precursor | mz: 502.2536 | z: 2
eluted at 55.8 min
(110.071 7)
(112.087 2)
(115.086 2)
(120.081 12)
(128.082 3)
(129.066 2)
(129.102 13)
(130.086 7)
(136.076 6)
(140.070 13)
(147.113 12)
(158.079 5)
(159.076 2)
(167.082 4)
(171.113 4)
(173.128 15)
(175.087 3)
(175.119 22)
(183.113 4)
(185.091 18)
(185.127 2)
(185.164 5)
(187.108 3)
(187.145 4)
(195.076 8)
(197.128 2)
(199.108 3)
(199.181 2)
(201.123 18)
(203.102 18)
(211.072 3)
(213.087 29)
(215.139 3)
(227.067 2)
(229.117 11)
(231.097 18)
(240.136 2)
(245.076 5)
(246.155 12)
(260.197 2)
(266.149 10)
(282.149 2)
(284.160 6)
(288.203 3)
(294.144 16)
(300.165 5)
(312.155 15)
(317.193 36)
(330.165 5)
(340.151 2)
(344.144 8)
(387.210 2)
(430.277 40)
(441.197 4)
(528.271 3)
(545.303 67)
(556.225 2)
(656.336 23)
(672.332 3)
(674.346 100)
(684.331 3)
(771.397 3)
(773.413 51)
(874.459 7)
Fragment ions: 175.119 -> y1; 288.203 -> y2; 545.303 -> y4; 674.346 -> y5; 773.413 -> y6; 387.210 -> y6^2; 874.459 -> y7; 231.097 -> b2; 330.165 -> b3; 528.271 -> y4-NH3; 656.336 -> y5-H2O; 213.087 -> b2-H2O; 312.155 -> b3-H2O; 441.197 -> b4-H2O; 203.102 -> a2; 173.128 -> internal TV-CO; 183.113 -> internal TV-H2O; 201.123 -> internal TV; 229.117 -> internal VE; 112.087 -> Imm-R-NH3
Peptide call: ETVEQEIR (99%)
Mods: none | Elemental formula: C41H70N12O17 | Calculated mass: 1002.4982 Da | Share of listed intensity explained: 57% | Backbone bonds with an ion: 6 of 7 | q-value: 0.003 | Protein: Dynein axonemal heavy chain 2 (DNAH2, Q9P225) | Residues: 2046-2053 | Organism: Homo sapiens | Residues whose order the peaks leave open: Q5-E6

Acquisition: The study covers Homo sapiens and Mus musculus. Experimental condition: strain: C57BL/6; material: cerebellum; genotype: wild type; extract: whole tissue lysate (8 M urea); method: Orbitrap Exploris 480. Digested with trypsin. MS2 fragmentation method: HCD.